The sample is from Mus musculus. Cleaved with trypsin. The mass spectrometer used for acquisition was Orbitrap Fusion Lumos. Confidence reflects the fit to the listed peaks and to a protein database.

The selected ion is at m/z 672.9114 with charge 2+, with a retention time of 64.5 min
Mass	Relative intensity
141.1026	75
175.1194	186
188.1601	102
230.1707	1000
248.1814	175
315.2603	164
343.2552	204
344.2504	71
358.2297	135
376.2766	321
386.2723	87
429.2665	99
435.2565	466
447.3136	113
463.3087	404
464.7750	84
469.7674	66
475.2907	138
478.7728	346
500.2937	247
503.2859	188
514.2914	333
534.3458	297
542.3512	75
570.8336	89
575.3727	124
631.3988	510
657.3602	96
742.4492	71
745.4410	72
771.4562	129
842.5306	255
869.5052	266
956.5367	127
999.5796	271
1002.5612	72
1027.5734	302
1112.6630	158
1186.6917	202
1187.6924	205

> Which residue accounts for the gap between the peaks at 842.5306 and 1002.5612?
A difference of 160.0306 is observed; it matches cysteine (C) with carbamidomethylation, residue mass 160.0306.

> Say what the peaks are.
376.28 = y1 +K[+229.1629], 447.31 = y2 +A, 575.37 = y3 +Q, 842.53 = y6 +PGI, 1002.56 = y7 +C[+57.0215], 343.26 = b1 +[+229.1629]-L, 503.29 = b2 +C[+57.0215], 657.36 = b4 +PG, 315.26 = a1, 475.29 = a2, 230.17 = cleaved tag

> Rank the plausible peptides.
1) [+229.1629]-LC[+57.0215]PGIQAK[+229.1629] (prob. 0.99)
Probably mixed in: [+229.1629]-RPISADSAIMNPASK[+229.1629]/3 at m/z 672.72, with 463.31 = y2, 534.35 = y3, 631.40 = y4, 745.44 = y5, 869.51 = b6, 956.54 = b7, 1027.57 = b8